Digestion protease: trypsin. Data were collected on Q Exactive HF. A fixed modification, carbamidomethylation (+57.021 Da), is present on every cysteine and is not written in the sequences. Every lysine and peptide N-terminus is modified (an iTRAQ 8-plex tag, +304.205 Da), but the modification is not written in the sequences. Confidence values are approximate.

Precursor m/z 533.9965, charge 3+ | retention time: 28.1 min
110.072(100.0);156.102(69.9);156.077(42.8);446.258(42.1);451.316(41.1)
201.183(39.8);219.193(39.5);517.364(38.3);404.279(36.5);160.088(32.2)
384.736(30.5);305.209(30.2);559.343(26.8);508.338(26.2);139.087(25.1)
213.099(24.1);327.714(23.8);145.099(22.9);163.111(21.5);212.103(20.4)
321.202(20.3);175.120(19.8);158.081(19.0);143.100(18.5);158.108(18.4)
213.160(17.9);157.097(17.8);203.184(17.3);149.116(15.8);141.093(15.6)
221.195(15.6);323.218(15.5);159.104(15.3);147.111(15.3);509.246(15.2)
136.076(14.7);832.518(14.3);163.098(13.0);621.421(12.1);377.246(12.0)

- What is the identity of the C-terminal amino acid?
  Lysine, symbol K.

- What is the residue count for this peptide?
  It contains 9 residues.

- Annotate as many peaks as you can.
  {"y1 +K": 451.316, "y2 +G": 508.338, "y3 +L": 621.421, "y5 +PN": 832.518, "b1 +V": 404.279, "b2 +L": 517.364, "b3^2+ +H": 327.714, "b4^2+ +N": 384.736, "imm H": 110.072, "cleaved tag": 305.209}

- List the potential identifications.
  1. VLHNPNLGK | 0.99

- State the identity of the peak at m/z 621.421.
  m/z 621.421 is identified as y3, representing the last 3 residues (LGK), charge 1+.

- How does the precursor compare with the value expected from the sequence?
  Theory gives m/z 533.9979; the error is then -2.6 ppm.